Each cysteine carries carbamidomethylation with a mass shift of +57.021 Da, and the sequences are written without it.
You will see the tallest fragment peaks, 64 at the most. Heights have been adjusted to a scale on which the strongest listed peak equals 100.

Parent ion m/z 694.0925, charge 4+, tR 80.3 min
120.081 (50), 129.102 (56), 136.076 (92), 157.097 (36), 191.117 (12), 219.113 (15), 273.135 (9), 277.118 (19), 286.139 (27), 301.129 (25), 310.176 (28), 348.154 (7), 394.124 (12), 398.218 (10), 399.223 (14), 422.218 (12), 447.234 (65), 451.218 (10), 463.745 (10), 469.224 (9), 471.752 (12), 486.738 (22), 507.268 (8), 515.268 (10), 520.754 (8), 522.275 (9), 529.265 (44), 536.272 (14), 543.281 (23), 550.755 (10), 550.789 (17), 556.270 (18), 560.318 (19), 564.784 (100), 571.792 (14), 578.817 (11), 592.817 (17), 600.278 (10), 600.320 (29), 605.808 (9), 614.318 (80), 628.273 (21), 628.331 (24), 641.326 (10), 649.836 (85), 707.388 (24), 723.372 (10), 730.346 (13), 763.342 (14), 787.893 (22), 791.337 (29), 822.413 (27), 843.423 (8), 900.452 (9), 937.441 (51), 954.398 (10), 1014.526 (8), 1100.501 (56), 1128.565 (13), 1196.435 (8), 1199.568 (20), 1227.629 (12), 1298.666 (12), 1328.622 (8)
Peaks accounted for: y2 = 310.18 | y3 = 447.23 | y4 = 560.32 | y5 = 707.39 | y6 = 822.41 | y7 = 937.44 | y7(2+) = 469.22 | y8 = 1100.50 | y8(2+) = 550.76 | y9 = 1199.57 | y10 = 1328.62 | b1 = 157.10 | b2 = 286.14 | b3 = 399.22 | b8(2+) = 463.75 | b9(2+) = 529.27 | b10 = 1128.57 | b10(2+) = 564.78 | b11 = 1227.63 | b11(2+) = 614.32 | b12 = 1298.67 | b12(2+) = 649.84 | b13(2+) = 723.37 | b14(2+) = 787.89 | a1 = 129.10 | int AF-28 = 191.12 | int AF = 219.11 | int HY-28 = 273.14 | int FE = 277.12 | int HY = 301.13 | int AFE = 348.15 | int YDD = 394.12 | int FLH = 398.22 | imm F = 120.08 | imm Y = 136.08
Peptide: [+43.0058]-LELVHHGPMAVAFEVYDDFLHYK (confidence 0.99)
Molecular formula: C130H185N31O35S | Backbone bonds with an ion: 17 of 22 | Protein: Dipeptidyl peptidase 1 (CTSC, P53634) | Location: 362-384 | Species: Homo sapiens | Observed mass: 2772.341 Da | Residues whose order the peaks leave open: V4-P8, Y22-K23

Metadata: In terms of species, the sample is from Homo sapiens. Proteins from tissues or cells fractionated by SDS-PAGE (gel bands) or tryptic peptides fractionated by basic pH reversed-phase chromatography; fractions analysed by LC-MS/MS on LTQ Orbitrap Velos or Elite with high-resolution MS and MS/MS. Recorded for this sample: clinical group: histologically normal; time: adult; material: CD4+ T cells; extract: basic reversed-phase peptide fractionation; method: basic reversed-phase fractionation, LTQ Orbitrap Elite; fraction: 01. Protein cleavage by trypsin. The experiment used HCD for fragmentation.